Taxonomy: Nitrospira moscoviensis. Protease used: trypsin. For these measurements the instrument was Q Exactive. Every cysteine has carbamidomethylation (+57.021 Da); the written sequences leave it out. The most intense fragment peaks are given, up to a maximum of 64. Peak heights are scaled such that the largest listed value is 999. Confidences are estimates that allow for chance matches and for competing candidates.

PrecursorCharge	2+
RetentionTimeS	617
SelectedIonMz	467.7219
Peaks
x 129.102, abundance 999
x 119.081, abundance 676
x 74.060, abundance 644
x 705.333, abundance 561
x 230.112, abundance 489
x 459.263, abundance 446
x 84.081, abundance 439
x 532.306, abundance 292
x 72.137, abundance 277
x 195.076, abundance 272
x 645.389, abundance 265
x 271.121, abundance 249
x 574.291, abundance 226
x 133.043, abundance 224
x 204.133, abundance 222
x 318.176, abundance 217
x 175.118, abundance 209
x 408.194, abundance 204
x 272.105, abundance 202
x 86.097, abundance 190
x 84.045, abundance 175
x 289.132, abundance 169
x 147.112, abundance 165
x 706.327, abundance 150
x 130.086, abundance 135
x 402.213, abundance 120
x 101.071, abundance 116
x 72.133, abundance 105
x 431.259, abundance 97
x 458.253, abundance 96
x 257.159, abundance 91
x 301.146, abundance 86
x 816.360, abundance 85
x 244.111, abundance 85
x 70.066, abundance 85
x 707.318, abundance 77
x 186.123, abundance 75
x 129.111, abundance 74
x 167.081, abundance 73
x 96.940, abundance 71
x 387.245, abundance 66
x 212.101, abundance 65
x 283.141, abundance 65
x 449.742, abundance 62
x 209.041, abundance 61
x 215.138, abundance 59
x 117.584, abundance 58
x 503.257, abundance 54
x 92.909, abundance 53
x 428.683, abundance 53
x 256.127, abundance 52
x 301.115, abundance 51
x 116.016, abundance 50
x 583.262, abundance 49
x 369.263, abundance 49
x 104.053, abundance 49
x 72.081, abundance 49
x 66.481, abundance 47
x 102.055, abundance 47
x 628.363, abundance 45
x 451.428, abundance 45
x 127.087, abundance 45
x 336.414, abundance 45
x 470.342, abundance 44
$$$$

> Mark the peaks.
175.118 y1, 459.263 y4, 574.291 y5, 705.333 y6, 230.112 b2, 257.159 y2-NH3, 816.360 y7-NH3, 408.194 y7-H2O(2+), 212.101 b2-H2O, 74.060 a1, 301.115 int(DGQ), 72.081 imm V, 84.045 imm Q-NH3, 101.071 imm Q, 104.053 imm M

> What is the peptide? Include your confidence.
TQMDGQVR
Confidence in the match: very strong, 99%
Likely co-fragmented peptide: CKITLNGK, 2+, precursor 467.26. Ions: 147.112 y1, 204.133 y2, 289.132 b2, 318.176 y3, 402.213 b3, 431.259 y4, 532.306 y5, 645.389 y6